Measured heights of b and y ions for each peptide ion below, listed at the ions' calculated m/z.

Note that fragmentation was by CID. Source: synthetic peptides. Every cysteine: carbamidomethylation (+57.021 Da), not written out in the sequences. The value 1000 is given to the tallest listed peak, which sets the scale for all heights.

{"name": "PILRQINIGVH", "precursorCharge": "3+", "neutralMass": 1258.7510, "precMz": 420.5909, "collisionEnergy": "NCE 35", "data": [[156.08,120,"y1"],[211.14,70,"b2"],[304.70,80,"b5(2+)"],[312.17,70,"y3"],[324.23,40,"b3"],[326.69,30,"y6(2+)"],[361.24,40,"b6(2+)"],[425.25,10,"y4"],[468.77,80,"y8(2+)"],[474.80,30,"b8(2+)"],[480.33,30,"b4"],[503.31,120,"b9(2+)"],[525.31,1000,"y9(2+)"],[539.29,100,"y5"],[552.85,50,"b10(2+)"],[581.86,440,"y10(2+)"],[608.39,40,"b5"],[835.51,20,"b7"],[1005.62,10,"b9"]]}

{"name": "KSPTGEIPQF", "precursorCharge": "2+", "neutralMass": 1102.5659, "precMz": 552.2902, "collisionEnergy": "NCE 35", "data": [[166.09,70,"y1"],[216.13,10,"b2"],[294.14,30,"y2"],[313.19,10,"b3"],[357.20,20,"b7(2+)"],[391.20,680,"y3"],[405.72,70,"b8(2+)"],[414.23,70,"b4"],[469.75,680,"b9(2+)"],[471.26,20,"b5"],[504.28,190,"y4"],[600.30,170,"b6"],[633.32,20,"y5"],[690.35,30,"y6"],[713.38,1000,"b7"],[810.44,100,"b8"],[888.45,50,"y8"],[938.49,210,"b9"],[975.48,20,"y9"]]}

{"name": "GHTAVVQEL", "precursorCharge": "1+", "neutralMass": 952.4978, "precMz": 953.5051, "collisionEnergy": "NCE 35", "data": [[367.17,60,"b4"],[389.20,10,"y3"],[466.24,280,"b5"],[488.27,40,"y4"],[565.31,510,"b6"],[587.34,20,"y5"],[658.38,30,"y6"],[693.37,450,"b7"],[759.42,100,"y7"],[822.41,1000,"b8"]]}

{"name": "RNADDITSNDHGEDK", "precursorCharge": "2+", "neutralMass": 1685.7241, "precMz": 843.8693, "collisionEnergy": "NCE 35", "data": [[262.14,20,"y2"],[342.19,10,"b3"],[448.20,100,"y4"],[457.22,310,"b4"],[572.24,430,"b5"],[585.26,580,"y5"],[620.27,70,"b11(2+)"],[648.78,70,"b12(2+)"],[685.33,120,"b6"],[700.29,40,"y6"],[713.30,260,"b13(2+)"],[770.82,1000,"b14(2+)"],[786.37,90,"b7"],[814.33,40,"y7"],[873.41,30,"b8"],[901.36,50,"y8"],[987.45,70,"b9"],[1002.41,80,"y9"],[1102.48,860,"b10"],[1115.50,250,"y10"],[1230.52,190,"y11"],[1239.53,130,"b11"],[1296.56,30,"b12"],[1345.55,10,"y12"],[1425.60,30,"b13"],[1530.63,20,"y14"]]}

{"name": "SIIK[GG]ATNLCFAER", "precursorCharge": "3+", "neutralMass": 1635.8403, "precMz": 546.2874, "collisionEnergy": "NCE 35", "data": [[201.12,100,"b2"],[304.16,10,"y2"],[314.21,40,"b3"],[341.65,30,"y5(2+)"],[375.20,50,"y3"],[398.19,40,"y6(2+)"],[421.74,10,"b7(2+)"],[455.22,60,"y7(2+)"],[478.28,40,"b8(2+)"],[505.74,90,"y8(2+)"],[522.27,100,"y4"],[556.35,30,"b4"],[627.38,40,"b5"],[631.83,20,"b10(2+)"],[662.33,310,"y10(2+)"],[667.35,20,"b11(2+)"],[682.30,90,"y5"],[718.87,1000,"y11(2+)"],[728.43,20,"b6"],[731.87,20,"b12(2+)"],[795.38,10,"y6"],[842.47,20,"b7"],[955.56,10,"b8"]]}

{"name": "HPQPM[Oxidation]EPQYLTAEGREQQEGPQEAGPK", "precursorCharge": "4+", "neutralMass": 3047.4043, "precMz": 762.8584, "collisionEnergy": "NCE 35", "data": [[235.12,30,"b2"],[301.19,20,"y3"],[363.18,110,"b3"],[368.66,10,"b6(2+)"],[372.22,40,"y4"],[392.20,70,"y8(2+)"],[417.18,20,"b7(2+)"],[456.72,10,"y9(2+)"],[481.21,90,"b8(2+)"],[501.27,30,"y5"],[504.25,20,"y14(3+)"],[520.75,40,"y10(2+)"],[547.26,10,"y15(3+)"],[562.75,550,"b9(2+)"],[570.94,30,"y16(3+)"],[584.78,30,"y11(2+)"],[604.62,50,"y17(3+)"],[607.27,30,"b5"],[619.29,520,"b10(2+)"],[629.33,20,"y6"],[642.32,50,"y18(3+)"],[649.30,30,"y12(2+)"],[669.81,520,"b11(2+)"],[696.67,550,"y19(3+)"],[705.33,170,"b12(2+)"],[713.00,270,"b18(3+)"],[726.38,200,"y7"],[727.36,220,"y13(2+)"],[736.31,200,"b6"],[739.36,40,"y20(3+)"],[755.87,430,"y14(2+)"],[769.85,30,"b13(2+)"],[771.71,30,"y21(3+)"],[775.02,30,"b20(3+)"],[783.40,280,"y8"],[798.36,30,"b14(2+)"],[820.39,620,"y15(2+)"],[833.36,20,"b7"],[855.91,620,"y16(2+)"],[863.73,10,"y23(3+)"],[876.41,70,"b15(2+)"],[893.07,60,"b23(3+)"],[896.09,40,"y24(3+)"],[906.43,1000,"y17(2+)"],[912.44,110,"y9"],[916.75,30,"b24(3+)"],[935.76,10,"b25(3+)"],[938.77,30,"y25(3+)"],[940.93,80,"b16(2+)"],[961.42,130,"b8"],[962.97,260,"y18(2+)"],[968.11,20,"b26(3+)"],[1004.96,160,"b17(2+)"],[1040.50,30,"y10"],[1044.50,170,"y19(2+)"],[1068.99,80,"b18(2+)"],[1108.53,20,"y20(2+)"],[1124.48,80,"b9"],[1133.51,110,"b19(2+)"],[1162.02,40,"b20(2+)"],[1237.57,30,"b10"]]}

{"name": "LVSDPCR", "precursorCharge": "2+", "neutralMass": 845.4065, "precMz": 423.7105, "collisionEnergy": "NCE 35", "data": [[175.12,10,"y1"],[213.16,310,"b2"],[300.19,30,"b3"],[317.63,50,"y5(2+)"],[335.15,20,"y2"],[367.17,130,"y6(2+)"],[415.22,480,"b4"],[432.20,130,"y3"],[547.23,40,"y4"],[634.26,1000,"y5"],[672.30,20,"b6"],[733.33,20,"y6"]]}

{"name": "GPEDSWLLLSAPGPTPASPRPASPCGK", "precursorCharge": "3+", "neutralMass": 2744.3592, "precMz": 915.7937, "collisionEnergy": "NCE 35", "data": [[485.25,10,"y9(2+)"],[528.77,20,"y10(2+)"],[612.81,60,"y12(2+)"],[672.26,20,"b6"],[711.86,30,"y14(2+)"],[740.37,20,"y15(2+)"],[785.35,30,"b7"],[788.90,1000,"y16(2+)"],[824.42,300,"y17(2+)"],[867.93,300,"y18(2+)"],[872.44,10,"y8"],[898.43,70,"b8"],[924.48,70,"y19(2+)"],[969.49,10,"y9"],[981.02,140,"y20(2+)"],[1011.51,70,"b9"],[1037.56,100,"y21(2+)"],[1056.53,10,"y10"],[1098.55,60,"b10"],[1099.57,20,"b22(2+)"],[1130.60,40,"y22(2+)"],[1169.58,100,"b11"],[1174.11,20,"y23(2+)"],[1224.62,20,"y12"],[1231.63,20,"y24(2+)"]]}

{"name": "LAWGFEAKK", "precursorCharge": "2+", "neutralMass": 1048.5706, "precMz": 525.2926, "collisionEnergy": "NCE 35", "data": [[185.13,70,"b2"],[275.21,20,"y2"],[346.24,50,"y3"],[371.21,40,"b3"],[428.23,70,"b4"],[433.23,1000,"y7(2+)"],[452.24,30,"b8(2+)"],[468.75,300,"y8(2+)"],[475.29,70,"y4"],[575.30,20,"b5"],[622.36,70,"y5"],[679.38,350,"y6"],[704.34,40,"b6"],[775.38,40,"b7"],[865.46,370,"y7"],[903.47,50,"b8"],[936.49,60,"y8"]]}

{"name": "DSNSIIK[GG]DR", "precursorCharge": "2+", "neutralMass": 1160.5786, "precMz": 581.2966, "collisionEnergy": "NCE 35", "data": [[175.12,30,"y1"],[203.07,10,"b2"],[290.15,110,"y2"],[317.11,20,"b3"],[404.14,100,"b4"],[423.25,10,"y6(2+)"],[480.27,110,"y7(2+)"],[517.23,130,"b5"],[523.78,230,"y8(2+)"],[532.28,420,"y3"],[630.31,70,"b6"],[645.37,1000,"y4"],[758.45,200,"y5"],[845.48,140,"y6"],[872.45,60,"b7"],[959.53,20,"y7"],[987.47,40,"b8"]]}

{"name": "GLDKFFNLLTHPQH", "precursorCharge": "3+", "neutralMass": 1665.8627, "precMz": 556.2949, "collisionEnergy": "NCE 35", "data": [[156.08,20,"y1"],[171.11,30,"b2"],[207.62,20,"b4(2+)"],[259.63,170,"y4(2+)"],[284.14,110,"y2"],[286.14,70,"b3"],[310.15,120,"y5(2+)"],[366.69,170,"y6(2+)"],[381.19,800,"y3"],[411.71,140,"b7(2+)"],[414.23,100,"b4"],[423.24,120,"y7(2+)"],[468.25,320,"b8(2+)"],[480.26,150,"y8(2+)"],[518.25,360,"y4"],[524.79,360,"b9(2+)"],[561.30,30,"b5"],[575.32,110,"b10(2+)"],[619.29,1000,"y5"],[627.32,620,"y10(2+)"],[643.85,240,"b11(2+)"],[691.37,240,"y11(2+)"],[692.37,130,"b12(2+)"],[708.37,110,"b6"],[732.38,380,"y6"],[748.89,470,"y12(2+)"],[756.40,980,"b13(2+)"],[805.43,30,"y13(2+)"],[822.41,310,"b7"],[845.46,130,"y7"],[935.50,450,"b8"],[959.51,20,"y8"],[1048.58,90,"b9"],[1149.63,90,"b10"]]}

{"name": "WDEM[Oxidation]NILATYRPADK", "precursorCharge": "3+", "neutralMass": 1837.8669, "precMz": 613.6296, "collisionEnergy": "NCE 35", "data": [[262.14,20,"y2"],[293.67,20,"y5(2+)"],[302.11,80,"b2"],[333.18,10,"y3"],[375.20,60,"y6(2+)"],[425.72,170,"y7(2+)"],[430.23,80,"y4"],[431.16,40,"b3"],[461.24,310,"y8(2+)"],[517.79,420,"y9(2+)"],[574.33,230,"y10(2+)"],[578.19,140,"b4"],[586.33,780,"y5"],[631.35,300,"y11(2+)"],[692.23,60,"b5"],[704.87,390,"y12(2+)"],[749.39,90,"y6"],[769.39,1000,"y13(2+)"],[789.37,130,"b13(2+)"],[805.32,80,"b6"],[826.90,870,"y14(2+)"],[846.89,150,"b14(2+)"],[850.44,80,"y7"],[918.40,20,"b7"],[921.48,90,"y8"],[1034.56,40,"y9"]]}